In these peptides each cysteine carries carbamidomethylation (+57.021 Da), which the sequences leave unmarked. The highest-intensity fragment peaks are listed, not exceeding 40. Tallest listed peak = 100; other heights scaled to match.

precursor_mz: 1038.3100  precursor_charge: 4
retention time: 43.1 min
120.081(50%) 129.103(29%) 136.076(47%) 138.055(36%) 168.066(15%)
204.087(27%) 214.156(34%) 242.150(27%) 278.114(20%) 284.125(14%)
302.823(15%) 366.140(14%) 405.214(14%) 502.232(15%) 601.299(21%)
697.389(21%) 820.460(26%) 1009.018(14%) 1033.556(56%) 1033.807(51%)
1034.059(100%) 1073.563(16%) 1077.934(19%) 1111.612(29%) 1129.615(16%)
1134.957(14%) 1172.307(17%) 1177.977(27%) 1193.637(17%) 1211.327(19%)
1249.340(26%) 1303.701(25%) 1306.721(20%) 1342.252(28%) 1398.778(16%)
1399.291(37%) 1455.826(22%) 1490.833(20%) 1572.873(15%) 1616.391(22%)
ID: QLYNVEATSYALLALLQLKDFDFVPPVVRWLNEQR with an M+1 precursor (probable) / QLYN[Deamidated]VEATSYALLALLQLKDFDFVPPVVRWLNEQR (unlikely)
Chemical formula: C194H298N48O53
Monoisotopic mass: 4148.2099 Da
Explained intensity: 66%
Cleavages seen: 13 of 34
Taxon: Homo sapiens
Measured neutral mass: 4149.211 Da (M+1 peak)
Order not shown by the fragments: Q1-L2, N4-V5, A7-Y10, A11-L12, L18-K19, D20-D22, F23-V24, P25-R35
Fragment matches (first sequence): 1034.059 -> precursor-NH3⁴⁺ M+1 | 1033.556 -> precursor-H2O⁴⁺ | 1033.807 -> precursor-NH3⁴⁺ | 120.081 -> immonium F | 136.076 -> immonium Y | 1399.291 -> y23²⁺ M+1 | 214.156 -> a2 | 1342.252 -> y22²⁺ | 1177.977 -> y30³⁺ | 242.150 -> b2 | 820.460 -> y13²⁺ | 697.389 -> y11²⁺ | 601.299 -> b5-NH3 | 278.114 -> int(YN) | 1306.721 -> y21²⁺ | 1490.833 -> y25²⁺ | 1193.637 -> y19²⁺ | 1398.778 -> y23²⁺ | 1129.615 -> y18²⁺ | 502.232 -> b4-NH3 | 405.214 -> b3 | 1134.957 -> y29³⁺ | 1009.018 -> y16²⁺

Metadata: Biological source: Homo sapiens. Experimental condition: material: blood plasma; clinical group: obesity; extract: undepleted plasma digest. The proteins were cleaved with trypsin. Fragmented by HCD.